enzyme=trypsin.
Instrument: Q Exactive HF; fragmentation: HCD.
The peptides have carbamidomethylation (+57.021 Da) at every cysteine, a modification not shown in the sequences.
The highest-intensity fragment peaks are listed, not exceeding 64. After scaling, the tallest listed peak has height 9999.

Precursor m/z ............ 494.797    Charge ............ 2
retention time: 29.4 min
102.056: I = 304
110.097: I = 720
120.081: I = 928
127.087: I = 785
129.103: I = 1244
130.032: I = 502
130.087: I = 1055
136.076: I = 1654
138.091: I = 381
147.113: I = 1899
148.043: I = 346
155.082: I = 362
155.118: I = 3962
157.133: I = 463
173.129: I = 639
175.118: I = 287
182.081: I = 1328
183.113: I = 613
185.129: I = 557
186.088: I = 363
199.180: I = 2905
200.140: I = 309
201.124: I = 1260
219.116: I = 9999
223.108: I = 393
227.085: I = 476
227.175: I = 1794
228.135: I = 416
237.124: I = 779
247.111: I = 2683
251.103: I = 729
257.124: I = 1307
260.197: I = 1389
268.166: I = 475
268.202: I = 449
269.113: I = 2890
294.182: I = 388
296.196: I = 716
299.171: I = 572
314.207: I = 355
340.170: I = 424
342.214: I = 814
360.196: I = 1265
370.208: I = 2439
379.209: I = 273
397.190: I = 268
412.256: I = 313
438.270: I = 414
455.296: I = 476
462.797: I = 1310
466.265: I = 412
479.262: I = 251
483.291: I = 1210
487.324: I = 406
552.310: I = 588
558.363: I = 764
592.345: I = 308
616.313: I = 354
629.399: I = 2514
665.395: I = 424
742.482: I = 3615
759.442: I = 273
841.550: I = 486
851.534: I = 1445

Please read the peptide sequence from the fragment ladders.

Precursor: m/z 494.797; charge: 2+; neutral mass: 987.579 Da.

y series read C-terminus first; origin at water plus a proton (19.018):
y1 147.113: +128.095 = K
y2 260.197: +113.084 = L/I
y4 487.324: +227.127 = tentatively A + R, or L/I + N, or Q + V, order unknown
y5 558.363: +71.039 = A
y6 629.399: +71.036 = A
y7 742.482: +113.083 = L/I
y8 841.550: +99.068 = V
How far from the last y ion to MH+? 147.04 = M(+15.99)

b ladder as read from the N-terminus, with a proton (1.007) as the base:
b2 247.111: +246.104 = tentatively M(+15.99) + V, order unknown
b3 360.196: +113.085 = L/I
b(n) 616.313: +256.117 = a mass that would fit Q + Q
Going from the last b ion to the whole peptide (MH+ minus water): 354.26 = a stretch that the mass alone does not identify

Across the two ladders, b 616.313 to the complement of y 487.324: 114.04 = N
Across the two ladders, b 616.313 to the complement of y 260.197: 113.08 = L/I

Matched peptide: M[Oxidation]VIAANIIK. Calculated mass: 987.579 Da. The mass differences alone cannot distinguish L from I.

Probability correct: 99%
Marked peaks: 129.103 y1-H2O, 130.087 y1-NH3, 147.113 y1, 183.113 b2-CH4SO, 219.116 a2, 247.111 b2, 257.124 internal AAN, 260.197 y2, 296.196 b3-CH4SO, 299.171 internal ANI, 360.196 b3, 370.208 internal IAAN, 412.256 internal ANII, 438.270 b5-CH4SO, 462.797 precursor-CH4SO++, 487.324 y4, 558.363 y5, 616.313 b6, 629.399 y6, 665.395 b7-CH4SO, 742.482 y7, 841.550 y8